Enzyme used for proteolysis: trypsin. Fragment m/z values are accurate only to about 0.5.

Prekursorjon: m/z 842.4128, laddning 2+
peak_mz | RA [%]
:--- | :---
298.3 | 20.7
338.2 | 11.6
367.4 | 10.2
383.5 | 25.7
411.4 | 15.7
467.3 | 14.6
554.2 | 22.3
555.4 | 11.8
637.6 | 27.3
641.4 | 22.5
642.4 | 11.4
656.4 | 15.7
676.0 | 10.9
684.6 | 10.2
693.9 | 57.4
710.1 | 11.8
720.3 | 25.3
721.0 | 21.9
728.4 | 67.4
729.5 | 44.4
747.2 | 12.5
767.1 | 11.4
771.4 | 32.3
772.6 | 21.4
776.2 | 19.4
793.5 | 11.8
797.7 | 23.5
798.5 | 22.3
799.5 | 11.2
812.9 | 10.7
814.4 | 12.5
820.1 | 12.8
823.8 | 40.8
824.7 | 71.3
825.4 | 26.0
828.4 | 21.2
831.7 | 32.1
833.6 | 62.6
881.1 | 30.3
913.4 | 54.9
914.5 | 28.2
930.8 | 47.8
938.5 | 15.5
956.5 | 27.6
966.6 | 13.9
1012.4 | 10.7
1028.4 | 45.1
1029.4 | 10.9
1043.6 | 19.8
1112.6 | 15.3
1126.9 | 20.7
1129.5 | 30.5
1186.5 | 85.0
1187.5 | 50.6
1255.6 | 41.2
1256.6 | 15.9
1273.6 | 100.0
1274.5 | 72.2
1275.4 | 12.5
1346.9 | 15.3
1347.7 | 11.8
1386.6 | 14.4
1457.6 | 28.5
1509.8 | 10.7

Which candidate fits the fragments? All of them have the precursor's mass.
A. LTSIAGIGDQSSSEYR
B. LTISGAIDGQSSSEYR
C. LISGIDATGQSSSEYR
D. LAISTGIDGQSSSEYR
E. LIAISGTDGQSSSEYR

Option E: LIAISGTDGQSSSEYR. The number of matched b and y ions is 12 for A, 14 for B, 14 for C, 17 for D and 25 for E.

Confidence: 99%
Peak annotations: 1273.6 y12; 1186.5 y11; 1274.5 y12 isotope; 728.4 y6; 833.6 prec-H2O²⁺; 693.9 y13²⁺; 913.4 y8; 1187.5 y11 isotope; 1028.4 y9; 771.4 b8; 1129.5 y10; 1457.6 y14; 914.5 y8 isotope; 956.5 b10; 641.4 y5; 554.2 y4; 828.4 b9; 298.3 b3; 1043.6 b11; 411.4 b4; 656.4 b7; 938.5 b10-H2O; 1112.6 b12-H2O; 467.3 y3; 1386.6 y13; 338.2 y2; 642.4 y5 isotope; 1029.4 y9 isotope; 1509.8 b15